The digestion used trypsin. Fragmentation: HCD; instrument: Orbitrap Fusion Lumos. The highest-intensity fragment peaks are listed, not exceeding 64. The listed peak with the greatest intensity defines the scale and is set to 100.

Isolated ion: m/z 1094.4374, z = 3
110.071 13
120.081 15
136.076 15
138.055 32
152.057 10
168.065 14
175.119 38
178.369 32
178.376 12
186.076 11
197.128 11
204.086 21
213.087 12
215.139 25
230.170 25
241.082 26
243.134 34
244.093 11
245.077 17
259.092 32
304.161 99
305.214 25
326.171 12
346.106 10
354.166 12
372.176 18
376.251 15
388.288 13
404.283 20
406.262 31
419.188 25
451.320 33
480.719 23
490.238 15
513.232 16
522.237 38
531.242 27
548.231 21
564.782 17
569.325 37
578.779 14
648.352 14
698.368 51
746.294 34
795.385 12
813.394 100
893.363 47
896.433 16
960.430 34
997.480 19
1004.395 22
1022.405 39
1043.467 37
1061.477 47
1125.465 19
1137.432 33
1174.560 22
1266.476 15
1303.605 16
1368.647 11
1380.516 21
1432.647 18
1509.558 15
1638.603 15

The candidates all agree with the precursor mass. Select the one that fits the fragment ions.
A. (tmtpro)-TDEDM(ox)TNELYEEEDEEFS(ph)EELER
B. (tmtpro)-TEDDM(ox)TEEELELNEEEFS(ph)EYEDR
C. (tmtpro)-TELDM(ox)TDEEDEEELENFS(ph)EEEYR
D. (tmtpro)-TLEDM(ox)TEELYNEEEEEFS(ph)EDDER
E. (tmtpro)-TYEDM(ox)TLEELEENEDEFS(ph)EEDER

Best fit: E
The b and y ions that match come to 4 for A, 3 for B, 2 for C, 4 for D and 13 for E.

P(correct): 99%
Matched peaks: b4 at 813.394; y2 at 304.161; b3 at 698.368; b6 at 1061.477; y7-H3PO4 at 893.363; y8-H3PO4 at 1022.405; y1 at 175.119; b6-H2O at 1043.467; b2 at 569.325; int(LE) at 243.134; b5 at 960.430; y6-H3PO4 at 746.294; y9-H3PO4 at 1137.432; int(EE) at 259.092; b1 at 406.262; int(EE-H2O) at 241.082; y3 at 419.188; int(TL) at 215.139; whole tag at 305.214; b7 at 1174.560; y4 at 548.231; y11-H3PO4 at 1380.516; b6-CH4SO at 997.480; int(LEE) at 372.176; b9 at 1432.647; int(ED) at 245.077; b8 at 1303.605; b5-CH4SO at 896.433; immonium F at 120.081; immonium Y at 136.076; y13-H3PO4 at 1638.603; y10-H3PO4 at 1266.476; y12-H3PO4 at 1509.558; int(LEE-H2O) at 354.166; b4-H2O at 795.385; int(EN) at 244.093; int(TL-H2O) at 197.128; b9-CH4SO at 1368.647